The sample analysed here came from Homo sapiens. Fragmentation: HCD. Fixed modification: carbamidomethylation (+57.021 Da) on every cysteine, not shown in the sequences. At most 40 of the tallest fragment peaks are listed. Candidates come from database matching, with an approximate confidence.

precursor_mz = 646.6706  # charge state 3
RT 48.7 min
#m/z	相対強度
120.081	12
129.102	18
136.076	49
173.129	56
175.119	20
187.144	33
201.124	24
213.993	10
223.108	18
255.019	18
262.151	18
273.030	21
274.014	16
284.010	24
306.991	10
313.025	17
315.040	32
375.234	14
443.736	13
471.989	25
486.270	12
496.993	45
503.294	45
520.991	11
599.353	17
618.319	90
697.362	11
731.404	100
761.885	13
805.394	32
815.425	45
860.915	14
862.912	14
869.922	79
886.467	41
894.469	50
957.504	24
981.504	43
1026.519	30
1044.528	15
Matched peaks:
136.076 Y immonium
173.129 int(TV-28)
175.119 y1
201.124 int(TV)
262.151 y2
375.234 y3
443.736 b8^2
486.270 y4-17
503.294 y4
599.353 b5
618.319 y5
731.404 y6
815.425 b7
886.467 b8
894.469 y7
957.504 b9
981.504 y8
1026.519 b10-18
1044.528 b10
Best match: LRTVESEAASYLDQISR
Confidence: high
Other candidates: none close
Chemical formula: C82H136N24O30; Monoisotopic mass: 1936.9854 Da; Matched intensity: 60%; Bonds covered: 11 of 16; Protein: Proteasome activator complex subunit 3 (PSME3, P61289); Organism: Homo sapiens; Measured neutral mass: 1936.990 Da